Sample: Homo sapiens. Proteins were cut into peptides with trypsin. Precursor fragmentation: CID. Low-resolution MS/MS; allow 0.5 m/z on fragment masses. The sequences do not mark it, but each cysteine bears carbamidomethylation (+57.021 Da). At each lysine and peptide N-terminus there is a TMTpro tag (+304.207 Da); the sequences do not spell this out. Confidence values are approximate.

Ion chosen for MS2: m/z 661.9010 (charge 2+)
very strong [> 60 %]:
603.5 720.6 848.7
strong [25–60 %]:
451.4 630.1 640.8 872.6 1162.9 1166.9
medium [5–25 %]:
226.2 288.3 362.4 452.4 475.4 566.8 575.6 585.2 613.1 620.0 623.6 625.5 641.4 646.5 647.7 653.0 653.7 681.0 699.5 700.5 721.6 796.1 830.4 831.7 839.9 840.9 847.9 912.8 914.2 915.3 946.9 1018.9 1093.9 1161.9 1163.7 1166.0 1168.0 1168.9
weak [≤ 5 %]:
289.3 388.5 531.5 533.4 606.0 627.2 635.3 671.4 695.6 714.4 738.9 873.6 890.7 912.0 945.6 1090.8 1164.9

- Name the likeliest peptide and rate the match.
  GLQPGDK
Certainty: 0.99

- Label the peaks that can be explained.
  {"b1": 362.4, "y1": 451.4, "y1 M+1": 452.4, "b2": 475.4, "a3": 575.6, "b3": 603.5, "y3": 623.6, "parent-H2O++": 653.0, "b4": 700.5, "y4": 720.6, "y4 M+1": 721.6, "y5": 848.7, "b6": 872.6, "b6 M+1": 873.6}

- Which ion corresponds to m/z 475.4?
  The peak at m/z 475.4 is the ion b2, which here means the first 2 residues (GL), charge 1+.